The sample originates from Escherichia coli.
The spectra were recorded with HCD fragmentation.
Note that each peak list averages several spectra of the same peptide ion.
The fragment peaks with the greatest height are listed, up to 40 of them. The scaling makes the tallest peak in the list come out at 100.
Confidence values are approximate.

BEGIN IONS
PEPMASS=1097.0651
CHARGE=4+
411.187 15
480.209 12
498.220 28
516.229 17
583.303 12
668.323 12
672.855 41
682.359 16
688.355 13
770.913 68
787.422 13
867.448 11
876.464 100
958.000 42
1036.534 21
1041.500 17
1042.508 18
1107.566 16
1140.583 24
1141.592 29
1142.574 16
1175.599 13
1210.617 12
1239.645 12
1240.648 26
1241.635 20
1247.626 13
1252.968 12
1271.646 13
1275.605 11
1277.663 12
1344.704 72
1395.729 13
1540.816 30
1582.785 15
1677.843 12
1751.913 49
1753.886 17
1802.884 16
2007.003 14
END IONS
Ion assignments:
y6	688.355
y7 +V	787.422
y11	1247.626
y12 +P	1344.704
y12++	672.855
y14 +PV	1540.816
y14++	770.913
y16 +PN	1751.913
y16++	876.464
y17++ +Y	958.000
y24++	1241.635
y36+++	1252.968
y40++++	1036.534
b5	516.229
b4-H2O	411.187
b5-H2O	498.220
b7-H2O	668.323
ID: EIADSIGAYLFVDMAHVAGLVAAGVYPNPVPH[Oxidation]AHVVTTTTHK
Conf.: toss-up
Competing matches: EIADSIGAYLFVDMAHVAGLVAAGVYPNPVPHAH[Oxidation]VVTTTTHK, toss-up; EIADSIGAYLFVDMAHVAGLVAAGVYPNPVP[Oxidation]HAHVVTTTTHK, long shot
Localization is not certain.
Protein match: Serine hydroxymethyltransferase (glyA, P0A825)
Position in protein: 188-229
Taxon: Escherichia coli